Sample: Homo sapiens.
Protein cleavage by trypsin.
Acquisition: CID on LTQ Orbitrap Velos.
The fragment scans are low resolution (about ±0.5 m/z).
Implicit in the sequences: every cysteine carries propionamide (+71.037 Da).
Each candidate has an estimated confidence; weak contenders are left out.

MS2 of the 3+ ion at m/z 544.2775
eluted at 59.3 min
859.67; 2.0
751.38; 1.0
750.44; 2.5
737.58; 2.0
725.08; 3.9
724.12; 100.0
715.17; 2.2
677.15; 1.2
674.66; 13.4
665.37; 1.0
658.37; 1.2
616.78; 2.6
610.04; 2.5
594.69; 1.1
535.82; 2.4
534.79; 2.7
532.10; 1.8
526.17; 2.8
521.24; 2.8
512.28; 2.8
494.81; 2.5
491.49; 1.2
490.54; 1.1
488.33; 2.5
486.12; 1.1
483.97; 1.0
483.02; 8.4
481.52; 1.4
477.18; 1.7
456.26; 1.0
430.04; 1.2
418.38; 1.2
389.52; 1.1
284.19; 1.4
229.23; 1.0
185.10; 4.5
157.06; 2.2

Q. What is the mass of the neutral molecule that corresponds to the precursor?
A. M = (m/z − 1.00728) × 3 = 1629.811 Da.

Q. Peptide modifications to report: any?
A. No, none.

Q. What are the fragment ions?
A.
859.67 y8
494.81 y9 2+
610.04 y11 2+
674.66 y12 2+
724.12 y13 2+
483.02 y13 3+
750.44 b14 2+
157.06 a2

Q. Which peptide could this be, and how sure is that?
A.
1. AIVEDDEKDGDKIAI 0.99

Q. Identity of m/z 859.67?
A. m/z 859.67 is due to y8, that is, the last 8 residues (KDGDKIAI), charge 1+.

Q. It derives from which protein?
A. Protein phosphatase 1 regulatory subunit 17 (PPP1R17, O96001), residues 141 to 155.

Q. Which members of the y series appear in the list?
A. y8, y9, y11, y12 and y13.

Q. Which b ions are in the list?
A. b14.